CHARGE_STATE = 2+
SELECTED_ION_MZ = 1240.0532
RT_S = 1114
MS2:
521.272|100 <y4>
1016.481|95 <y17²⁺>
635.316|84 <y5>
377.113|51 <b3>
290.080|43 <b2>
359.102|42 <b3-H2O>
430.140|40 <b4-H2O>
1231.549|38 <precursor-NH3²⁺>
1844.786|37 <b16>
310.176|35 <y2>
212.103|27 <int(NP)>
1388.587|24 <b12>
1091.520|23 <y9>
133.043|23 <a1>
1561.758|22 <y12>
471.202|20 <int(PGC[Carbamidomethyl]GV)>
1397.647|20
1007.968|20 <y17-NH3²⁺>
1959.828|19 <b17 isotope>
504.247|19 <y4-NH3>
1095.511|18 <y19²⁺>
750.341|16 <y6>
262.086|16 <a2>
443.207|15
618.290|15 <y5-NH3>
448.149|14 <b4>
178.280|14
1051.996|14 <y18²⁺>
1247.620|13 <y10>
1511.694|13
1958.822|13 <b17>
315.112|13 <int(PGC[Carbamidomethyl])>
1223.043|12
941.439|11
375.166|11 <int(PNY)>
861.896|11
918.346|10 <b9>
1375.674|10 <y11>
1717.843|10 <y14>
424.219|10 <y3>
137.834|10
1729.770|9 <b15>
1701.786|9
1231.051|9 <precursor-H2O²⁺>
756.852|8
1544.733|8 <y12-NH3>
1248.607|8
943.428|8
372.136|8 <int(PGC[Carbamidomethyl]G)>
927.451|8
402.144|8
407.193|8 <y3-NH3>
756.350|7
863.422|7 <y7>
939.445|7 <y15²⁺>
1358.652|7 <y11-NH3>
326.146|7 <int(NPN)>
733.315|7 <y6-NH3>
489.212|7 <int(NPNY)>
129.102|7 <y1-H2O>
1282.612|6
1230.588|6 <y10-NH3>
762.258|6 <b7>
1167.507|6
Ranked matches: {"C[Carbamidomethyl]ESAPGC[Carbamidomethyl]GVWQRPMIDNPNYK": "almost certain"}
Modified residues: carbamidomethylation on C1 and carbamidomethylation on C7; Chemical formula: C105H159N31O33S3; Calculated monoisotopic mass: 2478.0879 Da; Error: +1.6 ppm; Share of listed intensity explained: 86%; Neutral mass: 2478.092 Da; Order not shown by the fragments: C1-E2, P5-G6, G8-V9, P13-M14, Y20-K21

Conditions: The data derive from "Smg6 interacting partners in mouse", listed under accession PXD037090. The analysed material came from Mus musculus. Adult mouse testis lysate in nondenaturing buffer; IP with anti-SMG6, anti-SMG7 or rabbit IgG on Dynabeads Protein G; washed; nanoLC (C18, 30 min gradient) Orbitrap MS with HCD data-dependent acquisition. Conditions of this sample: material: chromatoid body from testis; genotype: Smg6 germ-cell conditional knockout (Ngn3-Cre); extract: DDX4 immunoprecipitation (chromatoid body isolation). The protein sample was treated with trypsin for digestion. Note that the data were acquired on LTQ Orbitrap Elite with HCD fragmentation.